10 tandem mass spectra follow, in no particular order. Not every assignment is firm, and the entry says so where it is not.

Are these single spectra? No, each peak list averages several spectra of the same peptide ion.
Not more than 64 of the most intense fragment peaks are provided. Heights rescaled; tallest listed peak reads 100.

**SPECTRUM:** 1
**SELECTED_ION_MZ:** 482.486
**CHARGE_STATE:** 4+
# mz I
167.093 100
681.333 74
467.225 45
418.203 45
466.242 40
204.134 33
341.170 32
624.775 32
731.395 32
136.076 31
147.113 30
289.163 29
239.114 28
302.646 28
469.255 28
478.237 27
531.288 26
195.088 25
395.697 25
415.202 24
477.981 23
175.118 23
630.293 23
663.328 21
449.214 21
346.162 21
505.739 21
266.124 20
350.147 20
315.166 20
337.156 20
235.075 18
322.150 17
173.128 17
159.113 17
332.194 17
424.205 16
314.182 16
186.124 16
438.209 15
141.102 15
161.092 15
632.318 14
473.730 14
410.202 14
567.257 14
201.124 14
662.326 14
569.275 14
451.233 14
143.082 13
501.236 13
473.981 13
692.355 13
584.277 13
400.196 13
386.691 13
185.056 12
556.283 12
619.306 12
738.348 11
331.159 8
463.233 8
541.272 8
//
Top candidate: HTVEHSVYVH[Carbamidomethyl]PDHQGK
Assignment confidence: near certain
Not ruled out: n/a
Peak annotations: Y immonium (136.076), y1 (147.113), int. TV-28 (173.128), y2-18 (186.124), int. TV (201.124), y2 (204.134), b2 (239.114), int. HQ (266.124), b5^2+ (302.646), y3-18 (314.182), y3-17 (315.166), y3 (332.194), b6-18^2+ (337.156), y6^2+ (341.170), b6^2+ (346.162), int. PDH (350.147), b7-18^2+ (386.691), b7^2+ (395.697), y7^2+ (438.209), b4-18 (449.214), b4 (467.225), y4 (469.255), parent-18^4+ (477.981), parent-18^4+ isotope (478.237), int. VYVH[Carbamidomethyl] (556.283), y5-17 (567.257), y9^2+ (569.275), y5 (584.277), y11^2+ (662.326), y6-18 (663.328), y6 (681.333)

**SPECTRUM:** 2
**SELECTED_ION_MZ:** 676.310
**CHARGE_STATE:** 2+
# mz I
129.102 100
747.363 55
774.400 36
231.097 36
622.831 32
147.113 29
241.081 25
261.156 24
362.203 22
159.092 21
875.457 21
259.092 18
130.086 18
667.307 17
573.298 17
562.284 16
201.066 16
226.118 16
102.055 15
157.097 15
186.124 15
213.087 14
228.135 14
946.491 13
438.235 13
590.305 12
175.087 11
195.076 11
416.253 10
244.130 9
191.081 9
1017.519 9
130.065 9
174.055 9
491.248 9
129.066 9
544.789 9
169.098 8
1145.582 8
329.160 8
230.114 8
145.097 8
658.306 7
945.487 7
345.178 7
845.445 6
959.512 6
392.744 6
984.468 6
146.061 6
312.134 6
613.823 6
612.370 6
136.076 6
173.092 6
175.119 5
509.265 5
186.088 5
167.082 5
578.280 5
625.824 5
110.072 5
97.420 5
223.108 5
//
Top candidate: EEW[Dioxidation]KGQAETNK
Assignment confidence: near certain
Not ruled out: n/a
Peak annotations: a1 (102.055), y1-18 (129.102), y1-17 (130.086), y1 (147.113), W immonium (159.092), a2 (231.097), b2-18 (241.081), y2-17 (244.130), b2 (259.092), y2 (261.156), y3-17 (345.178), y3 (362.203), y8^2+ (438.235), y4 (491.248), y5 (562.284), parent-18^2+ (667.307), y7 (747.363), y8 (875.457)

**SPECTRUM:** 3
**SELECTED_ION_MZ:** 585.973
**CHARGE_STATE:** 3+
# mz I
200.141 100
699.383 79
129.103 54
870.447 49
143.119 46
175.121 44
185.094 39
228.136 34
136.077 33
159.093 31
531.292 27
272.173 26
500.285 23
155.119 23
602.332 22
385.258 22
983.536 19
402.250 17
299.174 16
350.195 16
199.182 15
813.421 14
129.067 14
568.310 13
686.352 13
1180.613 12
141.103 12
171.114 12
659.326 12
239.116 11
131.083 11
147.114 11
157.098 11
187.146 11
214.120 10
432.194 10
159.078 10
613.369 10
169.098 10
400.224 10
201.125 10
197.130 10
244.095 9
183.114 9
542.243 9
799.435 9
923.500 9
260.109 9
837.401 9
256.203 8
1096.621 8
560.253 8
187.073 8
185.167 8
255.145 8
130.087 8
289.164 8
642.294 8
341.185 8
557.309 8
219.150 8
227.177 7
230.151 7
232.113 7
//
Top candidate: [Carboxymethyl]-GIATC[Carbamidomethyl]VLLGNPAEINR
Assignment confidence: near certain
Not ruled out: n/a
Peak annotations: y1 (175.121), a2 (201.125), y2 (289.164), y6^2+ (350.195), y3 (402.250), int. ATC[Carbamidomethyl]V (432.194), y4 (531.292), y5 (602.332), b6-18 (642.294), y6 (699.383), y7 (813.421), y8 (870.447), y9 (983.536), y10 (1096.621)

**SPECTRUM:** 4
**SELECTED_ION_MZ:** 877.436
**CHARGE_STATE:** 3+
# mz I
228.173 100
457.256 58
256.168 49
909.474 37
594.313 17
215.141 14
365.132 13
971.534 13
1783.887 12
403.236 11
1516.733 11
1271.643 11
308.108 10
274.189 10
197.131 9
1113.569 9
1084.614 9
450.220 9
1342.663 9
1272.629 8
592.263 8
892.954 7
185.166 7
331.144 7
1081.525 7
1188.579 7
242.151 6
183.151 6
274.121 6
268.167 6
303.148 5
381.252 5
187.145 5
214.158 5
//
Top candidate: [Carbamidomethyl]-VVFC[Carbamidomethyl]GINPGLSSAGTGFPFAHPANR
Assignment confidence: very likely
Not ruled out: n/a
Peak annotations: a2 (228.173), b2 (256.168), int. PGL (268.167), int. FC[Carbamidomethyl] (308.108), int. C[Carbamidomethyl]GI (331.144), int. FC[Carbamidomethyl]G (365.132), b3 (403.236), y4 (457.256), y5 (594.313), y8 (909.474), y10 (1113.569), y12 (1271.643), y12 isotope (1272.629), y13 (1342.663), y15 (1516.733), y18 (1783.887)

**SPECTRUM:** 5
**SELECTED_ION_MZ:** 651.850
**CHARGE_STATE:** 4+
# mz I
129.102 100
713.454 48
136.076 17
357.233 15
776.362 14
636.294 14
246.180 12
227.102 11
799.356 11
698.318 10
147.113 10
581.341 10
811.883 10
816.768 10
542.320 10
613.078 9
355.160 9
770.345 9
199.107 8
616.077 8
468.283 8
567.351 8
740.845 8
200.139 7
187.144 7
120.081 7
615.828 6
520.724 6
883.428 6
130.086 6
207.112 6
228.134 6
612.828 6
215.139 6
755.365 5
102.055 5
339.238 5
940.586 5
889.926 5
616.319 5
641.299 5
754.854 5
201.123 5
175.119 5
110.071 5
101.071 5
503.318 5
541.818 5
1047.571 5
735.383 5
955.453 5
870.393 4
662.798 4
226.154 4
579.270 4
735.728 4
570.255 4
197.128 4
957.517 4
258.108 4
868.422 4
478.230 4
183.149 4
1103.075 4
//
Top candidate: [Carbamidomethyl]-VPEQYQQEHVQGAINIPLKEVK
Assignment confidence: toss-up
Not ruled out: VPEQYQQEH[Carbamidomethyl]VQGAINIPLKEVK [long shot]; VPE[Carbamidomethyl]QYQQEHVQGAINIPLKEVK [long shot]
Peak annotations, taking the likeliest candidate: Q immonium (101.071), E immonium (102.055), H immonium (110.071), a1 (129.102), y1-17 (130.086), Y immonium (136.076), y1 (147.113), int. PE-28 (199.107), int. VQ-28 (200.139), a2 (226.154), int. PE (227.102), int. VQ (228.134), y2 (246.180), int. EQ (258.108), int. PLK (339.238), int. PEQ (355.160), y6^2+ (357.233), int. PLKE (468.283), y4 (503.318), int. PLKEV (567.351), y21^4+ (612.828), y21^4+ isotope (613.078), y6 (713.454), b12^2+ (740.845), b13^2+ (776.362), y21^3+ (816.768), b15^2+ (889.926), y8 (940.586), y17-17^2+ (957.517), y18^2+ (1047.571), y19-17^2+ (1103.075)

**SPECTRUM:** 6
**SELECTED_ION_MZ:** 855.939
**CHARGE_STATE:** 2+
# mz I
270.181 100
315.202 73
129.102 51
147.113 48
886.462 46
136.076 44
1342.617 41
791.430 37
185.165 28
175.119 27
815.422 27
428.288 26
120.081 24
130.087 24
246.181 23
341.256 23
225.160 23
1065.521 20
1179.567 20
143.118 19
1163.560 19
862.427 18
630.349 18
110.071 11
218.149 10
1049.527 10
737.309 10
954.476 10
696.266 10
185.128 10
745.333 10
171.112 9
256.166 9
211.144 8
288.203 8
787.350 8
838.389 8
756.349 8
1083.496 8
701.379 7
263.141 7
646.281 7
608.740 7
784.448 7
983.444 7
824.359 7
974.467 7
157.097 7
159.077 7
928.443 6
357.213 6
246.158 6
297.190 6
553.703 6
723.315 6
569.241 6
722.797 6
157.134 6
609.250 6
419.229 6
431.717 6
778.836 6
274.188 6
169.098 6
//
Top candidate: VGIVYNY[Oxidation]ANASDLPAK
Assignment confidence: near certain
Not ruled out: n/a
Peak annotations: a2 (129.102), y1-17 (130.087), Y immonium (136.076), int. GI-28 (143.118), y1 (147.113), b2 (157.097), int. AS (159.077), int. PA (169.098), int. GI (171.112), int. LP (211.144), y2 (218.149), int. VY (263.141), b3 (270.181), y3-18 (297.190), y3 (315.202), y4 (428.288), y6 (630.349), y7 (701.379), y8 (815.422), y9 (886.462), y10 (1065.521), y11 (1179.567), y12 (1342.617)

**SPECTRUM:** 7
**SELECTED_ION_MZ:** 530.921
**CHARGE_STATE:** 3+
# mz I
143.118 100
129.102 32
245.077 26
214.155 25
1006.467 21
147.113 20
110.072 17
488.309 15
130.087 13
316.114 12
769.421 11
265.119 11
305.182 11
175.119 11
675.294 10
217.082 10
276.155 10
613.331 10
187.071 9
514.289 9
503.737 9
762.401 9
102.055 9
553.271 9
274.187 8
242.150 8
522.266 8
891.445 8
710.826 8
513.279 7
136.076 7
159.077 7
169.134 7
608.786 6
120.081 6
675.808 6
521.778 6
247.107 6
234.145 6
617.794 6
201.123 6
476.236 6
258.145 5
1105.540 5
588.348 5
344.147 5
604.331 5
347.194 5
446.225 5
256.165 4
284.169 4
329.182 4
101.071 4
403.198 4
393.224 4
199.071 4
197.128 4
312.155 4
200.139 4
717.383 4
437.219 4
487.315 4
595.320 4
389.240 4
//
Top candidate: [Carbamidomethyl]-LADEVDESAKEAEK
Assignment confidence: near certain
Not ruled out: n/a
Peak annotations: E immonium (102.055), y1-18 (129.102), y1-17 (130.087), a1 (143.118), y1 (147.113), int. SA (159.077), int. AD (187.071), int. ES-18 (199.071), int. AK (200.139), a2 (214.155), int. ES (217.082), b2 (242.150), int. DE (245.077), y2-18 (258.145), y2 (276.155), int. ADE (316.114), a3 (329.182), int. DEV (344.147), y3 (347.194), y8-18^2+ (437.219), y8^2+ (446.225), y4 (476.236), y9^2+ (503.737), y10^2+ (553.271), y5 (604.331), y11-18^2+ (608.786), y11^2+ (617.794), y13^2+ (710.826), y7 (762.401), y8 (891.445), y9 (1006.467), y10 (1105.540)

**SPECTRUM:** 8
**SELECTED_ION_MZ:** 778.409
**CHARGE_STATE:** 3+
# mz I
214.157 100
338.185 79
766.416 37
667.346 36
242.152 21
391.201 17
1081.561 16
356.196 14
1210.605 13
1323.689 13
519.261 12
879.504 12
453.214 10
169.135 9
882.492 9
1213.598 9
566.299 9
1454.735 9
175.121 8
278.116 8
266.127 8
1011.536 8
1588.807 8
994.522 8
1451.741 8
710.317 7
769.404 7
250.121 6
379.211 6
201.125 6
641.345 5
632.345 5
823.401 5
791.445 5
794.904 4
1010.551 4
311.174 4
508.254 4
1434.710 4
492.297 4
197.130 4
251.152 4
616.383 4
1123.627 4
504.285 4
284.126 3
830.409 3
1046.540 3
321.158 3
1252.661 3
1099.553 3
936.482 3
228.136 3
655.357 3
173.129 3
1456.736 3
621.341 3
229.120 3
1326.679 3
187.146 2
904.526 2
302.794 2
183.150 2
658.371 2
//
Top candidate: [Carbamidomethyl]-ALNYLIHQLESDIVTIDYR
Assignment confidence: near certain
Not ruled out: n/a
Peak annotations: int. VT-28 (173.129), y1 (175.121), int. VT (201.125), a2 (214.157), int. LN (228.136), int. DI (229.120), b2 (242.152), int. NY-28 (250.121), int. IH (251.152), int. HQ (266.127), int. NY (278.116), y2-17 (321.158), y2 (338.185), b3 (356.196), int. IHQ (379.211), int. LNY (391.201), y3 (453.214), int. LIHQ (492.297), int. LNYL (504.285), int. HQLE (508.254), b4 (519.261), y4 (566.299), b5 (632.345), y5 (667.346), y6 (766.416), y13^2+ (794.904), y7 (879.504), b7 (882.492), y8 (994.522), b8 (1010.551), y17^2+ (1046.540), y9 (1081.561), b9 (1123.627), y10 (1210.605), y11 (1323.689), y12-17 (1434.710), y12 (1451.741), b12 (1454.735), y13 (1588.807)

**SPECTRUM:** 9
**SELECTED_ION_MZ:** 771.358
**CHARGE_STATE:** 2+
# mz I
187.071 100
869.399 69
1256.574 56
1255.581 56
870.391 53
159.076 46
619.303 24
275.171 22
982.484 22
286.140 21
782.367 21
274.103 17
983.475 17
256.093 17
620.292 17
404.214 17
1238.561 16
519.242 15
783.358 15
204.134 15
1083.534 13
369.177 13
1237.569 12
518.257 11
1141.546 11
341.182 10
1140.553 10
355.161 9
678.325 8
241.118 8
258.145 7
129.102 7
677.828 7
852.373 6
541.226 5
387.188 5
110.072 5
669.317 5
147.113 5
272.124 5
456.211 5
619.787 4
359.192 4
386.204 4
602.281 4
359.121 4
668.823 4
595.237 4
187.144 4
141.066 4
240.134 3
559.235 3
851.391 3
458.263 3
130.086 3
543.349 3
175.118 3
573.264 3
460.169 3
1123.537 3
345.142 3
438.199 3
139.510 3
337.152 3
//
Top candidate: DAVNGTISY[Oxidation]SNEAGK
Assignment confidence: near certain
Not ruled out: n/a
Peak annotations: y1-18 (129.102), y1-17 (130.086), y1 (147.113), a2 (159.076), b2 (187.071), y2 (204.134), a3 (258.145), y3 (275.171), b3 (286.140), int. GTIS (359.192), y4-18 (386.204), y4-17 (387.188), y4 (404.214), y5 (518.257), b6-17 (541.226), y12-18^2+ (619.787), y13-18^2+ (669.317), y13^2+ (678.325), y12-18 (1238.561), y12 (1256.574)

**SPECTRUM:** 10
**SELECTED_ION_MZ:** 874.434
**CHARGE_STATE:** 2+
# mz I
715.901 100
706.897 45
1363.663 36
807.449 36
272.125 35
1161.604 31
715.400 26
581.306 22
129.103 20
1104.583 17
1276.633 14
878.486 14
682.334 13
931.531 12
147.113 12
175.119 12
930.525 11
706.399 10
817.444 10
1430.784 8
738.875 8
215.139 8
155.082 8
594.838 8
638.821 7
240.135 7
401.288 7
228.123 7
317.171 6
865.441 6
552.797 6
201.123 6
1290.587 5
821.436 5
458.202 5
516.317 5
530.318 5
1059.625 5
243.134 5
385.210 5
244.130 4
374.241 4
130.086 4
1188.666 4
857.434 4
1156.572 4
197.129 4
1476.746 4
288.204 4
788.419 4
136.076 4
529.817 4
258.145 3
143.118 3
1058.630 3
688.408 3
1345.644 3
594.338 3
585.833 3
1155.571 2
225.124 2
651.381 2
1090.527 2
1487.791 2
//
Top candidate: GDVISDGPEAPH[Carbamidomethyl]DILR
Assignment confidence: near certain
Not ruled out: n/a
Peak annotations: int. GP (155.082), y1 (175.119), int. IS (201.123), a3 (244.130), b3 (272.125), y2 (288.204), b4 (385.210), y3 (401.288), y4 (516.317), y9^2+ (552.797), y10^2+ (581.306), y11^2+ (638.821), y12^2+ (682.334), y13^2+ (738.875), y14^2+ (788.419), y6 (807.449), y7 (878.486), y9 (1104.583), y10 (1161.604), y11 (1276.633), y12-18 (1345.644), y12 (1363.663), y13 (1476.746)

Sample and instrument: Sampled organism(s): Escherichia coli. The method of fragmentation was HCD.